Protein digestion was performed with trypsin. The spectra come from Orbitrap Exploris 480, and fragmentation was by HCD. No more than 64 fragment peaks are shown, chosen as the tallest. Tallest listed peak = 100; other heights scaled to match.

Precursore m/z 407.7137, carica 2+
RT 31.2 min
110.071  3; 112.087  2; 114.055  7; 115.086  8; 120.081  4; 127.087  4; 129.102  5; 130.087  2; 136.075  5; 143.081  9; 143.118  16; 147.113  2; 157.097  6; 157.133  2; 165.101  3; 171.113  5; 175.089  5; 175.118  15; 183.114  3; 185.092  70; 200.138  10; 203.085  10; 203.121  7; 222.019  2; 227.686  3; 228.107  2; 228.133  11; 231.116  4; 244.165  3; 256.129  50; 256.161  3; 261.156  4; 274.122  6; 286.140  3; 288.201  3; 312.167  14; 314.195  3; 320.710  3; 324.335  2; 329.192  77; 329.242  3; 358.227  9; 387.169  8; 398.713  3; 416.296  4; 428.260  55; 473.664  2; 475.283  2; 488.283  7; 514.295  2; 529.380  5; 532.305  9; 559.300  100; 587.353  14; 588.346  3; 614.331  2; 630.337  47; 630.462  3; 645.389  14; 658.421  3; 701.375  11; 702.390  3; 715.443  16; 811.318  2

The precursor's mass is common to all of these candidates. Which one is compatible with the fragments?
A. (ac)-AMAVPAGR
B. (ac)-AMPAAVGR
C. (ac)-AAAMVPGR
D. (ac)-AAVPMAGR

C: (ac)-AAAMVPGR.

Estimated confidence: 99%
Assignments: 112.09 imm. R-NH3, 114.06 b1, 115.09 internal-AA-CO, 143.08 internal-AA, 157.10 a2, 175.09 internal-AM-CO, 175.12 y1, 185.09 b2, 203.09 internal-AM, 203.12 internal-MV-CO, 228.13 a3, 231.12 internal-MV, 256.13 b3, 274.12 internal-AAM, 312.17 y3-NH3, 329.19 y3, 387.17 b4, 398.71 precursor-H2O^2+, 428.26 y4, 559.30 y5, 630.34 y6, 701.38 y7